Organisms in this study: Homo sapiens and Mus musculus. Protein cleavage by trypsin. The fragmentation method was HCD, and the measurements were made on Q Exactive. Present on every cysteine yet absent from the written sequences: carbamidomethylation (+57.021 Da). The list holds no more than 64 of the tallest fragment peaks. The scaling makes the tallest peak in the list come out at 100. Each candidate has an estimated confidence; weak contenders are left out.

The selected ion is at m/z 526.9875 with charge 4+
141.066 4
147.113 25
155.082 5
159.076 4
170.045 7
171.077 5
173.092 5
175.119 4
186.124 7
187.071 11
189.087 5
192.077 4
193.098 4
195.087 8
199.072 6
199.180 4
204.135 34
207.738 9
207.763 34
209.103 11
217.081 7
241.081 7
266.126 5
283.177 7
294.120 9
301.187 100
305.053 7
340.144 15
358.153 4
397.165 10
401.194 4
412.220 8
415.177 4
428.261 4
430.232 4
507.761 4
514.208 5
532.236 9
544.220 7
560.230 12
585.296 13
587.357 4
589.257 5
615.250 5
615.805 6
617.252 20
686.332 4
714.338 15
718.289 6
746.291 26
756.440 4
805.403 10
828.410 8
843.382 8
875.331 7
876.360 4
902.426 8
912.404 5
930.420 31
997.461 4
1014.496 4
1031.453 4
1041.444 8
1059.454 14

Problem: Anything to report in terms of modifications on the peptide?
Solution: No, nothing to report.

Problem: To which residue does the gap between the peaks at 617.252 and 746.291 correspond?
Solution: The gap is 129.039, which matches glutamate (E), residue mass 129.043.

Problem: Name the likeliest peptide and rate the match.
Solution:
- MAHGYGEESEEERGLEPGK	99%

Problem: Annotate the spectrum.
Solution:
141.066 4 ?
147.113 25 y1
155.082 5 internal PG
159.076 4 internal GE-CO
170.045 7 ?
171.077 5 ?
173.092 5 ?
175.119 4 ?
186.124 7 y2-H2O
187.071 11 internal GE
189.087 5 internal ES-CO
192.077 4 ?
193.098 4 ?
195.087 8 internal HG
199.072 6 internal ES-H2O
199.180 4 ?
204.135 34 y2
207.738 9 ?
207.763 34 ?
209.103 11 internal AH
217.081 7 internal ES
241.081 7 ?
266.126 5 internal AHG
283.177 7 y3-H2O
294.120 9 ?
301.187 100 y3
305.053 7 ?
340.144 15 b3
358.153 4 internal HGY
397.165 10 b4
401.194 4 ?
412.220 8 y4-H2O
415.177 4 ?
428.261 4 ?
430.232 4 y4
507.761 4 y9++
514.208 5 ?
532.236 9 a5
544.220 7 ?
560.230 12 b5
585.296 13 ?
587.357 4 ?
589.257 5 y16+++
615.250 5 ?
615.805 6 y11++
617.252 20 b6
686.332 4 ?
714.338 15 ?
718.289 6 ?
746.291 26 b7
756.440 4 y7
805.403 10 ?
828.410 8 ?
843.382 8 ?
875.331 7 b8
876.360 4 ?
902.426 8 ?
912.404 5 ?
930.420 31 ?
997.461 4 ?
1014.496 4 ?
1031.453 4 ?
1041.444 8 ?
1059.454 14 ?

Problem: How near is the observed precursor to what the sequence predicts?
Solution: The theoretical value, m/z 526.9865, yields a relative error of +2.0 ppm.

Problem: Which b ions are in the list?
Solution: b3, b4, b5, b6, b7 and b8.

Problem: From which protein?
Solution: Secretogranin-1 (CHGB, P05060, Homo sapiens), residues 397 to 415.

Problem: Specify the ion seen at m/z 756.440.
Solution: That's y7 at m/z 756.440, in other words the last 7 residues (RGLEPGK), charge 1+.